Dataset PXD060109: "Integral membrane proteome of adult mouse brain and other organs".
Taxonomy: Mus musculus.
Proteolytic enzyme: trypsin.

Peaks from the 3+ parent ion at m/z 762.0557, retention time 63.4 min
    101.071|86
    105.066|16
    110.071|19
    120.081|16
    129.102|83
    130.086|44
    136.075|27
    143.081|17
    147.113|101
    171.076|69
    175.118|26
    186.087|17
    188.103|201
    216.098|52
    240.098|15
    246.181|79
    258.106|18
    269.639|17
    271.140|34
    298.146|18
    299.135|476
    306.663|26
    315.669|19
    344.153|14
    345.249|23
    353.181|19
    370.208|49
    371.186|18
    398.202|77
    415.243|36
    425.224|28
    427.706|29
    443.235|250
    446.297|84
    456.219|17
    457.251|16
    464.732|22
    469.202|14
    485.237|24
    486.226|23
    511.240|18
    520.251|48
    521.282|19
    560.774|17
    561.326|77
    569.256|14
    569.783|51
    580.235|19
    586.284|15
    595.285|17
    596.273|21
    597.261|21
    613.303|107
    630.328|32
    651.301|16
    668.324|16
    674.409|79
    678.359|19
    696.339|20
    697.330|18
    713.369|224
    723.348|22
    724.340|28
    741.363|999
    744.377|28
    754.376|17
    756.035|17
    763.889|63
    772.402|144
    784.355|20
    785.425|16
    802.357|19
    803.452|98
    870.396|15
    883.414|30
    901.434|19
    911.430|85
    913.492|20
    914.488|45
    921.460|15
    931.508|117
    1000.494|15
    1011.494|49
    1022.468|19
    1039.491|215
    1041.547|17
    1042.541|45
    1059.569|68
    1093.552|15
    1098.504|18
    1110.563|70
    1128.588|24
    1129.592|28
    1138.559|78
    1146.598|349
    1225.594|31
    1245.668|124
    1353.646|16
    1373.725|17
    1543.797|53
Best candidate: unidentified
Observed mass: 2283.145 Da